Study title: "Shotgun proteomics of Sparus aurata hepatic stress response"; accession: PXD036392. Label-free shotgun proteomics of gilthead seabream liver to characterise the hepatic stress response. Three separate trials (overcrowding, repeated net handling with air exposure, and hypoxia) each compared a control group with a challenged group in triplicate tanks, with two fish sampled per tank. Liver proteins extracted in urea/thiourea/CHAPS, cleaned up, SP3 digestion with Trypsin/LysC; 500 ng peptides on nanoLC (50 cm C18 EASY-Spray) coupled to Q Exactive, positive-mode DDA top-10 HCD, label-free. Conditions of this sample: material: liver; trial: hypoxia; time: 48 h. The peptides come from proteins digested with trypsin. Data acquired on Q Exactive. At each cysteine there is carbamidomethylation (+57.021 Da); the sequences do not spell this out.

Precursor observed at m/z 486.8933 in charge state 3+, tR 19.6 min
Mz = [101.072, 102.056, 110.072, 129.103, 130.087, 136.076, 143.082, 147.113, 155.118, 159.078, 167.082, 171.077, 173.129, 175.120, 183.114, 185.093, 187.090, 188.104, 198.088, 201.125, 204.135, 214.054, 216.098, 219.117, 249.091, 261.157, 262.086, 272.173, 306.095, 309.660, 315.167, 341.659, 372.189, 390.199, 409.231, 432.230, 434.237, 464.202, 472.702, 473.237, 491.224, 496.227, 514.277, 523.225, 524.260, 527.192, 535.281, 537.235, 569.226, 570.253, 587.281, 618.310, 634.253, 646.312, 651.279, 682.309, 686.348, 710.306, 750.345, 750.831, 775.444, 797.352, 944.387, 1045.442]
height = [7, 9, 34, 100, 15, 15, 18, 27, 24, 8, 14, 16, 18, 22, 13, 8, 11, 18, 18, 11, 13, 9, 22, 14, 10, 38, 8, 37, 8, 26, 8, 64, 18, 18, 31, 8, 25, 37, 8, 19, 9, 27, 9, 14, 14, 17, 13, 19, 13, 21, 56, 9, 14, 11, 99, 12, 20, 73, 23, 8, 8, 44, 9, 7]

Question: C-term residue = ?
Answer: Arginine, written R.

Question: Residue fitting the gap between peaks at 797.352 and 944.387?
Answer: Peak-to-peak difference 147.035; matches methionine (M) with oxidation, residue mass 147.035.

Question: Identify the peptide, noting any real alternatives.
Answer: NTVVTM[Oxidation]SGEDHPR
Chance of being right: 99%
Next best: none

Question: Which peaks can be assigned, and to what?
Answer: 175.12 y1; 272.17 y2; 409.23 y3; 524.26 y4; 797.35 y7; 944.39 y8; 472.70 y8++; 1045.44 y9; 523.23 y9++; 216.10 b2; 315.17 b3; 491.22 y9-CH4SO++; 198.09 b2-H2O; 188.10 a2; 102.06 imm E; 110.07 imm H

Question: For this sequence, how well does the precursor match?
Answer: Theory gives m/z 486.8929; the error is then +0.8 ppm.

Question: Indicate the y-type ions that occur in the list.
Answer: y1, y2, y3, y4, y7, y8 and y9.